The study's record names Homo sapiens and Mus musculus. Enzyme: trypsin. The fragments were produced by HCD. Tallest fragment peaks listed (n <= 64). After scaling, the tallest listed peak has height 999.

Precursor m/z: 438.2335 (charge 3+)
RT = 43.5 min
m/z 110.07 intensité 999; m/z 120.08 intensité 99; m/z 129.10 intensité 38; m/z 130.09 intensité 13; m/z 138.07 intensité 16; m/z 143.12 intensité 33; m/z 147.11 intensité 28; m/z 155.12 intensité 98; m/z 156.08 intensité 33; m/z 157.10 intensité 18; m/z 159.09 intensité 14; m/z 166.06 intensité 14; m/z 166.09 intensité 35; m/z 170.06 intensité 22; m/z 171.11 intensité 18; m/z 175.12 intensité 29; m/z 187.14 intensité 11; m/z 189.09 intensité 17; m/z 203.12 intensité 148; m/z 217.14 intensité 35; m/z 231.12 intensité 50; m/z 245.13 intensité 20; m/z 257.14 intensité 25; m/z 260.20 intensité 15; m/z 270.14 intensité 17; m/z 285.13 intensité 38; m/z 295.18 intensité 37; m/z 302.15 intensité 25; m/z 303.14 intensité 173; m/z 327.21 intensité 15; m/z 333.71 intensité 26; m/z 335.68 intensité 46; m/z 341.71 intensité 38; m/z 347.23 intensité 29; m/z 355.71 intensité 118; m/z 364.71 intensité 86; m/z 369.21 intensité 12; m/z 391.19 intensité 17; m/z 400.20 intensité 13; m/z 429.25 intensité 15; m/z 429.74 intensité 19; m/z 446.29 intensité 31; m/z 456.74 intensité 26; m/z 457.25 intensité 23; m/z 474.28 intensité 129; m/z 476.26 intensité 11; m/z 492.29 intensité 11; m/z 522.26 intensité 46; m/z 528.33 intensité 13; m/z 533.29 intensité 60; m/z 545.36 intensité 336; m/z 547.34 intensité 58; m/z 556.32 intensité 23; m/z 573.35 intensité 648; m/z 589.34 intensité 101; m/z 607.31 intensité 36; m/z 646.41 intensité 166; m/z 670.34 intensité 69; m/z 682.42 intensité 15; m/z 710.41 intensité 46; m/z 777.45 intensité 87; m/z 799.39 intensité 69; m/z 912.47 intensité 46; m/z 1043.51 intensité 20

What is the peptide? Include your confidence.
- VGLMLEHGGLMR (99%)

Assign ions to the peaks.
175.12  y1
476.26  y4
533.29  y5
670.34  y6
335.68  y6++
799.39  y7
400.20  y7++
912.47  y8
456.74  y8++
1043.51  y9
522.26  y9++
607.31  y11++
157.10  b2
391.19  y7-H2O++
129.10  a2
302.15  int(GLM)
110.07  immonium H
Probably mixed in: VMVSISLK, 2+, precursor 438.76. Ions: y1 147.11, b2 231.12, y2 260.20, y3 347.23, y5 547.34, y6 646.41, y7 777.45